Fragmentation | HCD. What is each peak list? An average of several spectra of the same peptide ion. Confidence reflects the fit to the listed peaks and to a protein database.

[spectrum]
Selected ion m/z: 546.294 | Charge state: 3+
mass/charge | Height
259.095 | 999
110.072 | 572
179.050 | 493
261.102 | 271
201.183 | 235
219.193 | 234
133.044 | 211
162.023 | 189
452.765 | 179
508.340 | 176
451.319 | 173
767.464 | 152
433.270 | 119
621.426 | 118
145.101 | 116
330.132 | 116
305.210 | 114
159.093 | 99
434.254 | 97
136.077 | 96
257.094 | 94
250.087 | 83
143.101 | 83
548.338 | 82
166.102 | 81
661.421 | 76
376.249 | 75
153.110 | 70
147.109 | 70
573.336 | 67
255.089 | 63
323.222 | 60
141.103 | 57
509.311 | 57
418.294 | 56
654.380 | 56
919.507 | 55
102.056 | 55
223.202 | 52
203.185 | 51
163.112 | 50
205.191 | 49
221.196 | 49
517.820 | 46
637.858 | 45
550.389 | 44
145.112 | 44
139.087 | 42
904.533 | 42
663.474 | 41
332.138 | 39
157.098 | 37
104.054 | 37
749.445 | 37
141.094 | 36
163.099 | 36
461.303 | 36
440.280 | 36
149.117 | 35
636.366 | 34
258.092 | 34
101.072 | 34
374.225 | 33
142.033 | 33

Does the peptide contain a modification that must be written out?
Yes, it has an iTRAQ 8-plex tag on the N-terminus and carbamidomethylation on C11.

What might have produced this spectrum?
[+304.2054]-FTTIHIQELAC[+57.0215] [very high, 99%]

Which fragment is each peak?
{"imm(H)": 110.072, "y1": 179.050, "imm(C(cam))": 133.044, "b5++": 452.765, "b4": 767.464, "cleaved tag": 305.210, "y2": 250.087, "b7++": 573.336, "b6++": 509.311, "b3": 654.380, "imm(E)": 102.056, "b8++": 637.858, "b5": 904.533, "b4-H2O": 749.445, "b3-H2O": 636.366, "imm(Q)": 101.072}

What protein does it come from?
DNA-directed RNA polymerase subunit beta (rpoB, P0A8V2), residues 828 to 838.

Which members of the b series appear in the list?
b3, b4, b5, b6, b7 and b8.

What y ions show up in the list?
y1 and y2.

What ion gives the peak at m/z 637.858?
That peak, m/z 637.858, is b8++: the first 8 residues (FTTIHIQE), charge 2+.